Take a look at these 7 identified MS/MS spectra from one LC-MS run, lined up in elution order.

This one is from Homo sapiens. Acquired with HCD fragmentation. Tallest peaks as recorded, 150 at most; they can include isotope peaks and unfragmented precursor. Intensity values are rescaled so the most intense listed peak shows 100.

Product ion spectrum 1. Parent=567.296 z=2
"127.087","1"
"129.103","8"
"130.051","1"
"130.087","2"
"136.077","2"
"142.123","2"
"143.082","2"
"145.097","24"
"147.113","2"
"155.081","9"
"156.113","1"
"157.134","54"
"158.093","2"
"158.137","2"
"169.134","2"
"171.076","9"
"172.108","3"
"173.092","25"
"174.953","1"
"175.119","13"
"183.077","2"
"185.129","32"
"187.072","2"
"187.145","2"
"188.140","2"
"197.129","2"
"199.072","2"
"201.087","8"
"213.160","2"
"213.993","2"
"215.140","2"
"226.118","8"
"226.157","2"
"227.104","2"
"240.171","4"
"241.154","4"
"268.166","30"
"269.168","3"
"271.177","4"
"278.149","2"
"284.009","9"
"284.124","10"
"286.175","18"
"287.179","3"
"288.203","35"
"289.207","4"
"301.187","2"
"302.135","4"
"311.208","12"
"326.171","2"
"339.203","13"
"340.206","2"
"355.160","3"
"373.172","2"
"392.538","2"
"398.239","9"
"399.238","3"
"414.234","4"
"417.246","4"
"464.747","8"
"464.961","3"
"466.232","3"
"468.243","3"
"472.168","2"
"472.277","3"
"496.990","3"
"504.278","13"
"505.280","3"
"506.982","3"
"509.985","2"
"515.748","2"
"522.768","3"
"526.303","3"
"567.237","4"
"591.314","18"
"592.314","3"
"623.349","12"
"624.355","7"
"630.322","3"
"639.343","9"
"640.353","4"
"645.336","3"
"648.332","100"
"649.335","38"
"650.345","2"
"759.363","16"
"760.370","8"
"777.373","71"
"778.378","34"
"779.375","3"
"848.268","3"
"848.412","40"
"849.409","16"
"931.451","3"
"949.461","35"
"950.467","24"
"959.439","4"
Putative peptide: ALTAQ(deam)GSSELR, probability 99%
Chemical formula: C46H80N14O19 | Bonds covered: 9 of 10 | From protein: Ficolin-1 (FCN1, O00602) | Observed mass: 1132.577 Da
Explained peaks:
ion	m/z
TA-CO internal	145.097
TA-H2O internal	155.081
a2	157.134
y1-NH3	158.093
a2 isotope	158.137
TA internal	173.092
y1	175.119
b2	185.129
Q(deam)G internal	187.072
LT-CO internal	187.145
LT-H2O internal	197.129
AQ(deam) internal	201.087
LT internal	215.140
b3-H2O	268.166
b3-H2O isotope	269.168
y2-NH3	271.177
TAQ(deam)-H2O internal	284.124
b3	286.175
b3 isotope	287.179
y2	288.203
y2 isotope	289.207
TAQ(deam) internal	302.135
b4-H2O	339.203
b4-H2O isotope	340.206
y3-H2O	399.238
y3	417.246
y9-H2O 2+	466.232
b5-H2O	468.243
y4	504.278
y4 isotope	505.280
y10-H2O 2+	522.768
y5	591.314
y5 isotope	592.314
y6	648.332
y6 isotope	649.335
y7-H2O	759.363
y7-H2O isotope	760.370
y7	777.373
y7 isotope	778.378
y7 2nd isotope	779.375
y8	848.412
y8 isotope	849.409
y9-H2O	931.451
y9	949.461
y9 isotope	950.467

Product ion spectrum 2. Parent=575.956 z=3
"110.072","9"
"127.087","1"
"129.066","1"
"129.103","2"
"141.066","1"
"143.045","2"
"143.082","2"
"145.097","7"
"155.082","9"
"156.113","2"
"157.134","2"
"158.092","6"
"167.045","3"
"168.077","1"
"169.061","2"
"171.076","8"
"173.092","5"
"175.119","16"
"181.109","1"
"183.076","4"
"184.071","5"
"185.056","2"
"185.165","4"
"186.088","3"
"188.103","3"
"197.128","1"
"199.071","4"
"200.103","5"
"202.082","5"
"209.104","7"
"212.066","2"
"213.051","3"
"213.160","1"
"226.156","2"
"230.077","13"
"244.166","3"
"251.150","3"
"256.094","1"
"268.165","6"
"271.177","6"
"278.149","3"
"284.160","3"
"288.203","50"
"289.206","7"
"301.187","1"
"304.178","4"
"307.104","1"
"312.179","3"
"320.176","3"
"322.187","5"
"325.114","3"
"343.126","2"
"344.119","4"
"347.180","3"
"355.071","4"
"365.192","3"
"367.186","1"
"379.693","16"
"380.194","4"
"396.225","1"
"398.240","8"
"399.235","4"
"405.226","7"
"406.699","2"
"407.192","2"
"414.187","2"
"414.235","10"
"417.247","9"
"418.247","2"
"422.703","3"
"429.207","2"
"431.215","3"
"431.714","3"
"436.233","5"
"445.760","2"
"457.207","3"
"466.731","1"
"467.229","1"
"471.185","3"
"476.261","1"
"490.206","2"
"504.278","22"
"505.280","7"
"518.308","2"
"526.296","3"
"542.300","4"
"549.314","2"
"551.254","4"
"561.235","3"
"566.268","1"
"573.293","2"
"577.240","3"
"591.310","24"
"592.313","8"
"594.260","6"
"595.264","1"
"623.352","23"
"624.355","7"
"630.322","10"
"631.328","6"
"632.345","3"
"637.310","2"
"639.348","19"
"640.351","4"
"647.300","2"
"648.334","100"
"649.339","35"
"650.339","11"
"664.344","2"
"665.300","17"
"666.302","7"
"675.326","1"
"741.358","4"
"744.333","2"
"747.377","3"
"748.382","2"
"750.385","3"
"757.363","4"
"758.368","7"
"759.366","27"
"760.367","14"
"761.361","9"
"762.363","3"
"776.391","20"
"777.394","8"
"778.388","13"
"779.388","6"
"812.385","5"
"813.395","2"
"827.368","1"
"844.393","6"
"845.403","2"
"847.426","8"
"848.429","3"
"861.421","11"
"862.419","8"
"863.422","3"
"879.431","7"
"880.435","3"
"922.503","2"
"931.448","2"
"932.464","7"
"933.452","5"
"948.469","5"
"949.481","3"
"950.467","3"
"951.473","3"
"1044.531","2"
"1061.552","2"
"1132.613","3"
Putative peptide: NDNIHALTAQGSSELR, probability 99%
Chemical formula: C70H116N24O27 | Bonds covered: 14 of 15 | From protein: Ficolin-1 (FCN1, O00602) | Observed mass: 1724.846 Da
Explained peaks:
ion	m/z
imm. H	110.072
TA-CO internal	145.097
TA-H2O internal	155.082
y1-NH3	158.092
TA internal	173.092
y1	175.119
HA-CO internal	181.109
QG internal	186.088
AQ internal	200.103
a2	202.082
HA internal	209.104
b2-H2O	212.066
b2-NH3	213.051
b2	230.077
IH internal	251.150
y2-NH3	271.177
y2	288.203
y2 isotope	289.206
IHA internal	322.187
b3	344.119
NIH internal	365.192
y7-H2O 2+	379.693
y7-H2O 2+ isotope	380.194
y3-H2O	399.235
LTAQ internal	414.235
y3	417.247
y3 isotope	418.247
a4	429.207
b8-H2O 2+	431.215
b8-H2O 2+ isotope	431.714
NIHA internal	436.233
b4	457.207
b9-H2O 2+	466.731
b9-H2O 2+ isotope	467.229
y4	504.278
y4 isotope	505.280
a5	566.268
y5-H2O	573.293
y5	591.310
y5 isotope	592.313
b5	594.260
b5 isotope	595.264
y6-H2O	630.322
y6-H2O isotope	631.328
y6	648.334
y6 isotope	649.339
y6 2nd isotope	650.339
b6	665.300
b6 isotope	666.302
a7	750.385
y7-H2O	758.368
y7-NH3	759.366
y7-NH3 isotope	760.367
y7	776.391
y7 isotope	777.394
b7	778.388
b7 isotope	779.388
y8	847.426
y8 isotope	848.429
b8-H2O	861.421
b8-H2O isotope	862.419
b8-H2O 2nd isotope	863.422
b8	879.431
b8 isotope	880.435
y9-NH3	931.448
b9-H2O	932.464
b9-NH3	933.452
y9	948.469
b9	950.467
b9 isotope	951.473
y10-NH3	1044.531
y10	1061.552

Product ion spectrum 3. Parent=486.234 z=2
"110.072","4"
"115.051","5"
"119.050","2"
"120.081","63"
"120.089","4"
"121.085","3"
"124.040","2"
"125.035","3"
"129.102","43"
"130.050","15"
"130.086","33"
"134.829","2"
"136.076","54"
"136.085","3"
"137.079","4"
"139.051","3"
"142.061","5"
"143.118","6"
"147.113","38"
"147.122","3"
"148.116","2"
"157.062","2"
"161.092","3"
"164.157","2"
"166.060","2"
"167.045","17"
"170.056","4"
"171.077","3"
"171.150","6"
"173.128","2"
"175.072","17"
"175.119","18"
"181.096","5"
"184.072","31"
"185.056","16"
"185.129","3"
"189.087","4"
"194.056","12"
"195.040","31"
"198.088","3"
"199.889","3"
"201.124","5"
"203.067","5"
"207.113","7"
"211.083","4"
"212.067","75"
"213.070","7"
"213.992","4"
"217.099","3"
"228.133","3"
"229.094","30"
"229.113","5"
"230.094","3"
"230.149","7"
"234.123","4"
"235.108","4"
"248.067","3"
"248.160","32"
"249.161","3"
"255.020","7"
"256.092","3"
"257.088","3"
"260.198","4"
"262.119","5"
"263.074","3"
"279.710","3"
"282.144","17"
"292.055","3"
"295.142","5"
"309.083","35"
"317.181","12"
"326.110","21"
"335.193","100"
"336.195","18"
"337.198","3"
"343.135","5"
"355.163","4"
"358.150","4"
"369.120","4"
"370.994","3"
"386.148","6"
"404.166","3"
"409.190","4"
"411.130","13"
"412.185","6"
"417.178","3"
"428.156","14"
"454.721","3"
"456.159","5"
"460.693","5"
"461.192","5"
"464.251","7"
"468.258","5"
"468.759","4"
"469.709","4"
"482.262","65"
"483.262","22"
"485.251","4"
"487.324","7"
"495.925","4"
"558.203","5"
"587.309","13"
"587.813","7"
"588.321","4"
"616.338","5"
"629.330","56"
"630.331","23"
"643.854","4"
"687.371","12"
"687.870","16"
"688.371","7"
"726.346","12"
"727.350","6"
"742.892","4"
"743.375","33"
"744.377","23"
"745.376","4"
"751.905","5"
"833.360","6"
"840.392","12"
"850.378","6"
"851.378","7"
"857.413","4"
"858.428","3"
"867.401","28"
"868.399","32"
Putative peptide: NNNFFSTK, probability 99%
Chemical formula: C43H62N12O14 | Bonds covered: 7 of 7 | From protein: Ficolin-1 (FCN1, O00602) | Observed mass: 970.453 Da
Explained peaks:
ion	m/z
imm. F	120.081
imm. F isotope	121.085
y1-H2O	129.102
y1-NH3	130.086
y1	147.113
y1 isotope	148.116
ST-CO internal	161.092
ST-H2O internal	171.077
ST internal	189.087
FS-CO internal	207.113
b2-H2O	211.083
b2-NH3	212.067
b2-NH3 isotope	213.070
FS-H2O internal	217.099
b2	229.094
y2-H2O	230.149
NF-CO internal	234.123
FS internal	235.108
y2	248.160
y2 isotope	249.161
NF internal	262.119
FF internal	295.142
y3-H2O	317.181
b3-NH3	326.110
y3	335.193
y3 isotope	336.195
y3 2nd isotope	337.198
b3	343.135
NFF internal	409.190
y4-H2O	464.251
y4	482.262
y4 isotope	483.262
y5	629.330
y5 isotope	630.331
y6-NH3	726.346
y6-NH3 isotope	727.350
y6	743.375
y6 isotope	744.377
y6 2nd isotope	745.376
y7-NH3	840.392
y7	857.413

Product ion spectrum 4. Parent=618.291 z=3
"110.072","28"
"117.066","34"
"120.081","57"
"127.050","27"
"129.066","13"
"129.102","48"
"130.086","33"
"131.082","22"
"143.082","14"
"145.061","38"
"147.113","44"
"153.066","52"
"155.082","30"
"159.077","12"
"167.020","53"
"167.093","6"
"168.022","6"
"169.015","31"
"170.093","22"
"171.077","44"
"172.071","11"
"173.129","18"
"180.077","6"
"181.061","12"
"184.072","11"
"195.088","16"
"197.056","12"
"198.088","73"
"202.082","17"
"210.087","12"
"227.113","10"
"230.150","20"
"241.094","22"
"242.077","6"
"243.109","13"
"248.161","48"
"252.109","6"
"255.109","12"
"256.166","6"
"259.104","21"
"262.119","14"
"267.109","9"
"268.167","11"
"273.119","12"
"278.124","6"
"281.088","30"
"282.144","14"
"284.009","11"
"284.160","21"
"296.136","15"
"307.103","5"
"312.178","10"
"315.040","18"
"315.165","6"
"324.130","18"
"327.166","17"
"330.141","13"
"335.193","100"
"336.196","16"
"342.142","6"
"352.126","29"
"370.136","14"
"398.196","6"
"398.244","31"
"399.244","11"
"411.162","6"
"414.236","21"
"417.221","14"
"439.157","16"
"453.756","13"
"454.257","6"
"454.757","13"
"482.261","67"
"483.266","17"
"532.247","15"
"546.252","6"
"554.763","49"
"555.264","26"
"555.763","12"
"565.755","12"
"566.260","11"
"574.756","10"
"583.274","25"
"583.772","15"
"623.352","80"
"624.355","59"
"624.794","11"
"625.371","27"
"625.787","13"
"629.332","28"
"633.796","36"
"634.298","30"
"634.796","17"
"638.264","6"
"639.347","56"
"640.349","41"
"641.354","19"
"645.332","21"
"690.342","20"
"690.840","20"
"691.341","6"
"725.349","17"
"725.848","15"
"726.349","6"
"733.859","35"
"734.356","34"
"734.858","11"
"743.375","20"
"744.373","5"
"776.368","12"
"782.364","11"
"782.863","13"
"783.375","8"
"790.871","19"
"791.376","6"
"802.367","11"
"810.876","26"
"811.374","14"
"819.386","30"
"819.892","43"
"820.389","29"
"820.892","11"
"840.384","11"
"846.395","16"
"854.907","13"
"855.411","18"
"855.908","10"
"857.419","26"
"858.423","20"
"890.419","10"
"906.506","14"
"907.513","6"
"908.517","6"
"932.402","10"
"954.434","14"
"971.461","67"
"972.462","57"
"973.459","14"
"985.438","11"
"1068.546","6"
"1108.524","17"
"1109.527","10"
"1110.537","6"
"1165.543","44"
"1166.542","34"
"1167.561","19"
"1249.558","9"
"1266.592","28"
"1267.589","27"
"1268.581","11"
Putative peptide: GSAGNSLTGHNNNFFSTK, probability 99%
Chemical formula: C78H117N25O28 | Bonds covered: 16 of 17 | From protein: Ficolin-1 (FCN1, O00602) | Observed mass: 1851.851 Da
Explained peaks:
ion	m/z
imm. H	110.072
a2	117.066
imm. F	120.081
b2-H2O	127.050
AG internal	129.066
y1-H2O	129.102
y1-NH3	130.086
SA-CO internal	131.082
b2	145.061
y1	147.113
SA internal	159.077
GH-CO internal	167.093
GN internal	172.071
NS-H2O internal	184.072
GH internal	195.088
b3-H2O	198.088
NS internal	202.082
y2-H2O	230.150
GNS-H2O internal	241.094
AGN internal	243.109
y2	248.161
HN internal	252.109
b4-H2O	255.109
GNS internal	259.104
NF internal	262.119
b4	273.119
TGH-H2O internal	278.124
TGH internal	296.136
y5 2+	315.165
SAGN internal	330.141
y3	335.193
y3 isotope	336.196
b5-NH3	370.136
y4	482.261
y4 isotope	483.266
y9-NH3 2+	546.252
y9 2+	554.763
y9 2+ isotope	555.264
y9 2+ 2nd isotope	555.763
y10-NH3 2+	574.756
y10 2+	583.274
y10 2+ isotope	583.772
y11-H2O 2+	624.794
y5	629.332
y11 2+	633.796
y11 2+ isotope	634.298
y11 2+ 2nd isotope	634.796
y12 2+	690.342
y12 2+ isotope	690.840
y12 2+ 2nd isotope	691.341
y13 2+	733.859
y13 2+ isotope	734.356
y13 2+ 2nd isotope	734.858
y6	743.375
y6 isotope	744.373
y14-NH3 2+	782.364
y14-NH3 2+ isotope	782.863
y14 2+	790.871
y14 2+ isotope	791.376
y15-NH3 2+	810.876
y15-NH3 2+ isotope	811.374
y15 2+	819.386
y15 2+ isotope	819.892
y15 2+ 2nd isotope	820.389
y15 2+ 3rd isotope	820.892
y7-NH3	840.384
y16-NH3 2+	846.395
y16 2+	854.907
y16 2+ isotope	855.411
y16 2+ 2nd isotope	855.908
y7	857.419
y7 isotope	858.423
y8-NH3	954.434
y8	971.461
y8 isotope	972.462
y8 2nd isotope	973.459
y9	1108.524
y9 isotope	1109.527
y9 2nd isotope	1110.537
y10	1165.543
y10 isotope	1166.542
y11-NH3	1249.558
y11	1266.592
y11 isotope	1267.589

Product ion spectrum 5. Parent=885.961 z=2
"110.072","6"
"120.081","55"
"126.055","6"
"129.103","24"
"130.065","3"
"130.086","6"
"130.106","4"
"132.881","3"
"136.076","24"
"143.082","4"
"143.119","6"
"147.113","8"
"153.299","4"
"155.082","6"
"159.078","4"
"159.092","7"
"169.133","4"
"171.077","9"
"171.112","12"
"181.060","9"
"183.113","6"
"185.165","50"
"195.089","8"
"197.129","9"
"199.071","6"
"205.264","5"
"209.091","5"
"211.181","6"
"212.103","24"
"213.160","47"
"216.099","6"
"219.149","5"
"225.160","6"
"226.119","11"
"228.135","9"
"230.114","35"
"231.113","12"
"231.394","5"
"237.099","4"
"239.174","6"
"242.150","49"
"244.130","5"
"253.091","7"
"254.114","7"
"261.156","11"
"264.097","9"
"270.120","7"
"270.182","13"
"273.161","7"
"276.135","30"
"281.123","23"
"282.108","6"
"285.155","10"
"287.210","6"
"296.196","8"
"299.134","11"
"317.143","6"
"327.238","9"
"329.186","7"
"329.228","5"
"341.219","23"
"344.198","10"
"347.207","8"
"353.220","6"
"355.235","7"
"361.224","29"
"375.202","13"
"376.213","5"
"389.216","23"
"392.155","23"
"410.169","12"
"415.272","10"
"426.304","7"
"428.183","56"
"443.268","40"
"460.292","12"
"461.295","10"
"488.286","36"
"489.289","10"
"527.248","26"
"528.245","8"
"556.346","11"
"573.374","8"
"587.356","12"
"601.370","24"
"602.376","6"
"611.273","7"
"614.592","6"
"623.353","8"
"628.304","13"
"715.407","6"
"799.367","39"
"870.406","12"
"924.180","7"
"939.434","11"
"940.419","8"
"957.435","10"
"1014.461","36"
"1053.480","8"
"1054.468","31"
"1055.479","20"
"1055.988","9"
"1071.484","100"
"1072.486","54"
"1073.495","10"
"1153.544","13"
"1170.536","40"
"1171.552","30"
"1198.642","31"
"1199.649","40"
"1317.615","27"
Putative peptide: LVLGAFVGGSAGNSLTGHN, probability 99%
Chemical formula: C77H123N23O25 | Bonds covered: 11 of 18 | From protein: Ficolin-1 (FCN1, O00602) | Observed mass: 1769.907 Da
Explained peaks:
ion	m/z
imm. H	110.072
imm. F	120.081
LG-CO internal	143.119
LG internal	171.112
a2	185.165
GH internal	195.089
b2	213.160
GSA internal	216.099
LGA internal	242.150
y2-NH3	253.091
y2	270.120
VLG internal	270.182
GAF internal	276.135
VLGA internal	341.219
GAFV internal	375.202
LGAF internal	389.216
y4	428.183
a6	573.374
b6	601.370
b6 isotope	602.376
y6-NH3	611.273
y6	628.304
y8	799.367
y9	870.406
y10-H2O	939.434
y10-NH3	940.419
y10	957.435
y11	1014.461
y12-H2O	1053.480
y12	1071.484
y12 isotope	1072.486
y12 2nd isotope	1073.495
y13	1170.536
y14	1317.615

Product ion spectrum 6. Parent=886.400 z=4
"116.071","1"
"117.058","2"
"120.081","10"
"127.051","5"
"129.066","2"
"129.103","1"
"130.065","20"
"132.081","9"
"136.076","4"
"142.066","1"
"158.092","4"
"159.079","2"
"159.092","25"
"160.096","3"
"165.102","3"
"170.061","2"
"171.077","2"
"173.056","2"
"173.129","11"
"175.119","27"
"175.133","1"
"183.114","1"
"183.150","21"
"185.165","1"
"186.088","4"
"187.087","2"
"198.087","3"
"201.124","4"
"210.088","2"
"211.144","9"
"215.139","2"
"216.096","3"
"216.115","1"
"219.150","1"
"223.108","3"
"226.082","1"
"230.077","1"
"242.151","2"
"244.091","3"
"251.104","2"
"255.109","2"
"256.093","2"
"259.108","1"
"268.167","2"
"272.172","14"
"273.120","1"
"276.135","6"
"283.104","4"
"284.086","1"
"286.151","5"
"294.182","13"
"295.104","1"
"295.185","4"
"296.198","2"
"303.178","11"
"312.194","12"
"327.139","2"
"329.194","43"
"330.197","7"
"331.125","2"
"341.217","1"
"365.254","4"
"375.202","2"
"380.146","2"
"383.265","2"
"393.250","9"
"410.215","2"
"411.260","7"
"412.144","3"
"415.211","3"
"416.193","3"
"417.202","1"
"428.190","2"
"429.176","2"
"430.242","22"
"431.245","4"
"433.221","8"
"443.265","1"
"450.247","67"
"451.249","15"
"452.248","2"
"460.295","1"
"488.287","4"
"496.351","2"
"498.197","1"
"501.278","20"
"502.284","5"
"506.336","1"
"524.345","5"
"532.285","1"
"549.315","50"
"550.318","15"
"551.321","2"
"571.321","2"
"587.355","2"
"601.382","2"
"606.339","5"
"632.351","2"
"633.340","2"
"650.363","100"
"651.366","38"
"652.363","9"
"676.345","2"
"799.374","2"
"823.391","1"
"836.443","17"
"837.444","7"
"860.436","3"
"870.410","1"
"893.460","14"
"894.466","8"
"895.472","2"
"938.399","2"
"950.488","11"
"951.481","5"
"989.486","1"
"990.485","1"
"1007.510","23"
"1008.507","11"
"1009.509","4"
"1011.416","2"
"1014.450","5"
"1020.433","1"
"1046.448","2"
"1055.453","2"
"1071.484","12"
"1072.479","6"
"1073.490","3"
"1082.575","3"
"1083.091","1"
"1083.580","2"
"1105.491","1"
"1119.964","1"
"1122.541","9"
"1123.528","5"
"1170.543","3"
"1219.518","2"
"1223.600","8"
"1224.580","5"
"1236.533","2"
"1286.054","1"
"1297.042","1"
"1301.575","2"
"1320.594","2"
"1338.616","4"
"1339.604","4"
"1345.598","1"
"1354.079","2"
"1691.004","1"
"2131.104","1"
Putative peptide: YSVFPTHYPAGFQVYC(cam)DMRTDGGGWTVFQR, probability 90%
Chemical formula: C162H224N42O45S2 | Bonds covered: 11 of 29 | From protein: Fibrinogen C domain-containing protein 1 (FIBCD1, Q8N539) | Observed mass: 3541.571 Da
Explained peaks:
ion	m/z
imm. F	120.081
AG internal	129.066
imm. Y	136.076
y1-NH3	158.092
imm. W	159.092
imm. W isotope	160.096
DG internal	173.056
TV-CO internal	173.129
y1	175.119
TV-H2O internal	183.114
TV internal	201.124
a2	223.108
DGG internal	230.077
b2	251.104
FQ internal	276.135
y2-NH3	286.151
y2	303.178
TDGG internal	331.125
FQV internal	375.202
y6-NH3 2+	410.215
y3-NH3	433.221
y3	450.247
y3 isotope	451.249
y3 2nd isotope	452.248
y4-NH3	532.285
y4	549.315
y4 isotope	550.318
y4 2nd isotope	551.321
y5-H2O	632.351
y5-NH3	633.340
y5	650.363
y5 isotope	651.366
y6	836.443
y6 isotope	837.444
b15-H2O 2+	870.410
y7	893.460
y7 isotope	894.466
y7 2nd isotope	895.472
y8	950.488
y9-H2O	989.486
y9-NH3	990.485
y9	1007.510
y9 isotope	1008.507
y9 2nd isotope	1009.509
y10	1122.541
b24 2+	1354.079
Probable co-eluting peptide: LVLGAFVGGSAGNSLTGHN [z=2] - b4 383.265, y4 428.190, y8 799.374, y12 1071.484

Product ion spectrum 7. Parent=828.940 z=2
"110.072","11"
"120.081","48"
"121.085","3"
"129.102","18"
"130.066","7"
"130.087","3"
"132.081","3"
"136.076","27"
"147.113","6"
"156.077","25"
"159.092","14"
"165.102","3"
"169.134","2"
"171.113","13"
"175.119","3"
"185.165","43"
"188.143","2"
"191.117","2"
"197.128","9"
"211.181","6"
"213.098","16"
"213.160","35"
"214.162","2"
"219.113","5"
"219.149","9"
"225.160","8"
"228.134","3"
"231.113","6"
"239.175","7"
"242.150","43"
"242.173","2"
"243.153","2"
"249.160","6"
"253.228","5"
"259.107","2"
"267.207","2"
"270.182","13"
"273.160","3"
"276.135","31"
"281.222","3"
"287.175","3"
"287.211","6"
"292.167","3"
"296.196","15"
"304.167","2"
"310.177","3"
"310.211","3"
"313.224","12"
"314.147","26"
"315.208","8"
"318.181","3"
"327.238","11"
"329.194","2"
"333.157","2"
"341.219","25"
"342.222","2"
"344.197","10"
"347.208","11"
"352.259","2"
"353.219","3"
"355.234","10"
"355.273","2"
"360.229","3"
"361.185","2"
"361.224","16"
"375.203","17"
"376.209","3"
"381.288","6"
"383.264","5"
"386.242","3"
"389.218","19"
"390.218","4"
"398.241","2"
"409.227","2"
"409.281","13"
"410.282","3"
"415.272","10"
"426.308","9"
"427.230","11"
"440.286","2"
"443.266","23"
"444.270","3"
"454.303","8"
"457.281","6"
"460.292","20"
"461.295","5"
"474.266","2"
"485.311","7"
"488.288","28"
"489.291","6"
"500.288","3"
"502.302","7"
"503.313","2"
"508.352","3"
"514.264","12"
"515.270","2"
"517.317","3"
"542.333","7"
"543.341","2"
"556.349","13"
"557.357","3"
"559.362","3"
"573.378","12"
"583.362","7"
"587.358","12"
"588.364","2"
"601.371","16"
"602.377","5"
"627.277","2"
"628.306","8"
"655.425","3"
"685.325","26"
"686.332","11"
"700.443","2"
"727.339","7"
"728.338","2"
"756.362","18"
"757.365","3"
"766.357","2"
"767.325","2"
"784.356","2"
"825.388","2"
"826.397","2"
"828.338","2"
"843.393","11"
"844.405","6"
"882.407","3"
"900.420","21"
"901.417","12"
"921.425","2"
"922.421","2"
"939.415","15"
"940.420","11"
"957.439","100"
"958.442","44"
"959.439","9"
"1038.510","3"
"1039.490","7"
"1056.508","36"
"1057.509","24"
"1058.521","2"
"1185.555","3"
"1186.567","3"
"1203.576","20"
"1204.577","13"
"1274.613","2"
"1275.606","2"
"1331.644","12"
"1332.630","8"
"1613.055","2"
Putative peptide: LVLGAFVGGSAGNSLTGH, probability 99%
Chemical formula: C73H117N21O23 | Bonds covered: 16 of 17 | From protein: Ficolin-1 (FCN1, O00602) | Observed mass: 1655.865 Da
Explained peaks:
ion	m/z
imm. H	110.072
imm. F	120.081
imm. F isotope	121.085
y1	156.077
LG internal	171.113
a2	185.165
AF-CO internal	191.117
y2	213.098
b2	213.160
b2 isotope	214.162
AF internal	219.113
LGA internal	242.150
LGA internal isotope	243.153
VLG internal	270.182
GAF internal	276.135
FVG internal	304.167
y3	314.147
AFV internal	318.181
VLGA internal	341.219
VLGA internal isotope	342.222
a4	355.273
FVGG internal	361.185
GAFV internal	375.203
GAFV internal isotope	376.209
b4	383.264
LGAF internal	389.218
LGAF internal isotope	390.218
a5	426.308
y4	427.230
b5	454.303
y5	514.264
y5 isotope	515.270
a6	573.378
b6-H2O	583.362
b6	601.371
b6 isotope	602.377
y6	628.306
y7	685.325
y7 isotope	686.332
b7	700.443
y8	756.362
y8 isotope	757.365
y9-H2O	825.388
y9-H2O isotope	826.397
y9	843.393
y10-H2O	882.407
y10	900.420
y10 isotope	901.417
y11	957.439
y11 isotope	958.442
y11 2nd isotope	959.439
y12-NH3	1039.490
y12	1056.508
y12 isotope	1057.509
y12 2nd isotope	1058.521
y13-H2O	1185.555
y13-H2O isotope	1186.567
y13	1203.576
y13 isotope	1204.577
y14	1274.613
y14 isotope	1275.606
y15	1331.644